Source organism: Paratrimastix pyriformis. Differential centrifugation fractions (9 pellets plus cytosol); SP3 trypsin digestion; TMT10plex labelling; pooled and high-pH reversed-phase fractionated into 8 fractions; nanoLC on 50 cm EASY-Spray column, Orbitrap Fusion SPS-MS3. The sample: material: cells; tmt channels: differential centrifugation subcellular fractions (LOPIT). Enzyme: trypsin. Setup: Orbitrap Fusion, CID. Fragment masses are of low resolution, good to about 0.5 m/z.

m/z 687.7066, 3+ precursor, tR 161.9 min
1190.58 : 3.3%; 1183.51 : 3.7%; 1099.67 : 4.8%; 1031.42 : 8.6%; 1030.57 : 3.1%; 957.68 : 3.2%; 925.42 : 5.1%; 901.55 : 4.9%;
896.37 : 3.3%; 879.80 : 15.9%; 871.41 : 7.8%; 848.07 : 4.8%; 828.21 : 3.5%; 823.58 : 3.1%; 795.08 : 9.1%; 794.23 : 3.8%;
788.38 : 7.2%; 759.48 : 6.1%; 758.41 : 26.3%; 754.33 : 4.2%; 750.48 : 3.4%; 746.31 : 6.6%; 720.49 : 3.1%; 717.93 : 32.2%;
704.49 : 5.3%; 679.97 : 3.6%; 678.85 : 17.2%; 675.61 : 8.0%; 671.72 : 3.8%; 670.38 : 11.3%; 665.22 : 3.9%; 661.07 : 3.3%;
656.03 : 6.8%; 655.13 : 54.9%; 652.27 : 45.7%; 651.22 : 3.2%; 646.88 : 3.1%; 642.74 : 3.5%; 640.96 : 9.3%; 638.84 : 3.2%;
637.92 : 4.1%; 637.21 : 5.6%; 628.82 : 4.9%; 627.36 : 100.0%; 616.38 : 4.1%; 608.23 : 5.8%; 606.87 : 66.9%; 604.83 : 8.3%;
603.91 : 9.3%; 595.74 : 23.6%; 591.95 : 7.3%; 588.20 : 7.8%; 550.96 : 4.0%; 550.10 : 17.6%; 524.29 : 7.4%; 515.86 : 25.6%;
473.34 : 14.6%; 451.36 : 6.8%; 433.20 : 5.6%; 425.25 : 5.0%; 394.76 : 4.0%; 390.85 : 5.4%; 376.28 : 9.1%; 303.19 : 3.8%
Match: [TMT6plex]-STAVSILEC[Carbamidomethyl]LMPNLGAR
How sure: very strong
Also possible: none close
Modified residues: a TMT 6/10/11-plex tag on the N-terminus and carbamidomethylation on C9
Formula: C85[13C]4H154N23[15N]O27S2
Monoisotopic mass: 2060.0961 Da
Precursor mass error: +0.9 ppm
Cleavages seen: 8 of 16
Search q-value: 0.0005
From protein: Protein transport protein SEC23 (PAPYR_9636, A0ABQ8UF08)
Position in protein: 201-217
Taxon: Paratrimastix pyriformis
Order not fixed by the main ion series: S1-V4, S5-I6, P12-L14, G15-R17
Assignments: [(303.19, "y3"), (627.36, "y6"), (758.41, "y7"), (871.41, "y8"), (1031.42, "y9"), (637.21, "y11++"), (588.20, "b4"), (788.38, "b6"), (901.55, "b7"), (1030.57, "b8"), (515.86, "b8++"), (1190.58, "b9"), (595.74, "b9++"), (652.27, "b10++"), (717.93, "b11++"), (879.80, "b14++"), (759.48, "y7 M+1")]